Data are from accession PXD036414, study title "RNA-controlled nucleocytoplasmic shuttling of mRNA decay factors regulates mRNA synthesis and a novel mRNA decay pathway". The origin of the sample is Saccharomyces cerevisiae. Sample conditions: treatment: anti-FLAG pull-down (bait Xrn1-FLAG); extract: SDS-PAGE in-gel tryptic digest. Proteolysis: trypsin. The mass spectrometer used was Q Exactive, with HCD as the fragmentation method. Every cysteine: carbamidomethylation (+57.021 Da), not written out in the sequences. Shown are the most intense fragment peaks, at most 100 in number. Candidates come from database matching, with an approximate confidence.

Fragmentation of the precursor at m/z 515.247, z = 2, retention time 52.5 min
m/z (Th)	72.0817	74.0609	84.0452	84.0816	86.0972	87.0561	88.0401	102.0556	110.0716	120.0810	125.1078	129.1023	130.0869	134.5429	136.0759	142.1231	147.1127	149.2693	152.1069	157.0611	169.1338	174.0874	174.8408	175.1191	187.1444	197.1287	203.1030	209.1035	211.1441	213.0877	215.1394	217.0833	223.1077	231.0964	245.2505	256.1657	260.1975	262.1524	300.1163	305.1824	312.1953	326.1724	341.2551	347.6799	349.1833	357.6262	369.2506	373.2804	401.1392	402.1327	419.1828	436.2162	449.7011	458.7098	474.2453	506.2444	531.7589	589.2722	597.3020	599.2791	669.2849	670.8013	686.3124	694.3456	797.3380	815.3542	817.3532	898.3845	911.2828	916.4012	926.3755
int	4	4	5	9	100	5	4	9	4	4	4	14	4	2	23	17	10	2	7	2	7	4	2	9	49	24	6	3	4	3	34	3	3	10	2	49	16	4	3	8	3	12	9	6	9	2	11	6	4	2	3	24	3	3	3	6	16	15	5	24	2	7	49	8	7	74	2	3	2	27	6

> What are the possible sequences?
LTESYSSSR, 99%

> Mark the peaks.
74.0609 is immonium T; 84.0452 is immonium E-H2O; 86.0972 is immonium L/I; 102.0556 is immonium E; 136.0759 is immonium Y; 175.1191 is y1; 187.1444 is a2; 197.1287 is b2-H2O; 203.1030 is internal TE-CO; 213.0877 is internal TE-H2O; 215.1394 is b2; 217.0833 is internal ES; 231.0964 is internal TE; 262.1524 is y2; 326.1724 is b3-H2O; 349.1833 is y3; 436.2162 is y4; 449.7011 is y8-H2O(2+); 458.7098 is y8(2+); 506.2444 is p-H2O(2+); 599.2791 is y5; 669.2849 is y6-NH3; 686.3124 is y6; 797.3380 is y7-H2O; 815.3542 is y7; 898.3845 is y8-H2O; 916.4012 is y8

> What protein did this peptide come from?
Ubiquitin-activating enzyme E1 1 (UBA1, P22515), residues 582 to 590.

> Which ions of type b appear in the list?
b2.

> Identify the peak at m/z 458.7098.
Ion y8(2+) is the peak at m/z 458.7098: the last 8 residues (TESYSSSR), charge 2+.